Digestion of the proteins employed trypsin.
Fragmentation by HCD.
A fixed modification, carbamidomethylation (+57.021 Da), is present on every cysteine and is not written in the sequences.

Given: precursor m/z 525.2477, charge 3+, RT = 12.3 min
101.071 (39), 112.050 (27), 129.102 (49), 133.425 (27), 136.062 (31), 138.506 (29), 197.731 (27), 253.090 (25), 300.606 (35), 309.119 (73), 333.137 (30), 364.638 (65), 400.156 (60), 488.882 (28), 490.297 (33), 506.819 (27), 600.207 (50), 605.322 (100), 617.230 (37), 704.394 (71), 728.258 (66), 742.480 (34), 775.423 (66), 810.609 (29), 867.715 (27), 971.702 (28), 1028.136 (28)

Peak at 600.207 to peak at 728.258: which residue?
A gap of 128.051 fits glutamine (Q), residue mass 128.059.

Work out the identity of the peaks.
y(4) 490.297
y(5) 605.322
y(6) 704.394
y(7) 775.423
b(2) 253.090
b(5) 600.207
b(5)++ 300.606
b(6) 728.258
b(6)++ 364.638
b(7)++ 400.156
y(1)-H2O 129.102
imm Q 101.071

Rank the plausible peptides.
DHAEM[+15.9949]QAAVDSKQK [confident]

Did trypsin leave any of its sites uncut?
Total missed: 1 (after K12).

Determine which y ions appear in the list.
y4, y5, y6 and y7.

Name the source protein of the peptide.
Disabled homolog 2-interacting protein (DAB2IP, Q5VWQ8), residues 1116 to 1129.